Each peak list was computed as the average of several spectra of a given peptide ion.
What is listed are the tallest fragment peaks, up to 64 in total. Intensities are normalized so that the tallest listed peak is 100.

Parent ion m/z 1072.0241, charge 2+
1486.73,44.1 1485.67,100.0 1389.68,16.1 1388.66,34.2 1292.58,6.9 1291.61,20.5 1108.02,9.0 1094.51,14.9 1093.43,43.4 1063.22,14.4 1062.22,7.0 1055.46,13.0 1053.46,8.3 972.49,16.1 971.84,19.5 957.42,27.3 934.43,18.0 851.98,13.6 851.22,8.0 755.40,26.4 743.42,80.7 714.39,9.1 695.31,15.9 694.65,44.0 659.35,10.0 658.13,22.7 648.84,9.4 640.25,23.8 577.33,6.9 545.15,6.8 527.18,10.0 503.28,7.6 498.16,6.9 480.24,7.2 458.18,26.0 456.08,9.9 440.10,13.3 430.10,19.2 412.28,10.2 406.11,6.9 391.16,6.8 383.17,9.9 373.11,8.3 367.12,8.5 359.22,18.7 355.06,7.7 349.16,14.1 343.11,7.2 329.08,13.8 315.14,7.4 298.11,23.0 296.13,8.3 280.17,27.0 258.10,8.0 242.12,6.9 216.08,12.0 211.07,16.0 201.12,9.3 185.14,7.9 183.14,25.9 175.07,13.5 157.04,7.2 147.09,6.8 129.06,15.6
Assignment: LSPISC[Carbamidomethyl]PPPTPSQSSSEMLK [0.99]
Molecular formula: C91H151N23O32S2
Explained intensity: 57%
Residues the ladder does not order: L1-S2, I4-S5, P9-T10, P11-E17, M18-L19
Ions assigned: y1-H2O = 129.06, y1 = 147.09, b2-H2O = 183.14, b2 = 201.12, y2-H2O = 242.12, b3-H2O = 280.17, b3 = 298.11, y3-H2O = 373.11, a4 = 383.17, y3 = 391.16, b5-H2O = 480.24, b5 = 498.16, y4-NH3 = 503.28, b6-H2O = 640.25, y13^2+ = 694.65, y14^2+ = 743.42, b7 = 755.40, prec-H2O^2+ = 1063.22, y10 = 1093.43, y10 iso1 = 1094.51, y12 = 1291.61, y12 iso1 = 1292.58, y13 = 1388.66, y13 iso1 = 1389.68, y14 = 1485.67, y14 iso1 = 1486.73

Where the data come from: Species of origin: Zea mays. The method of fragmentation was HCD. Fragment m/z values are accurate only to about 0.5.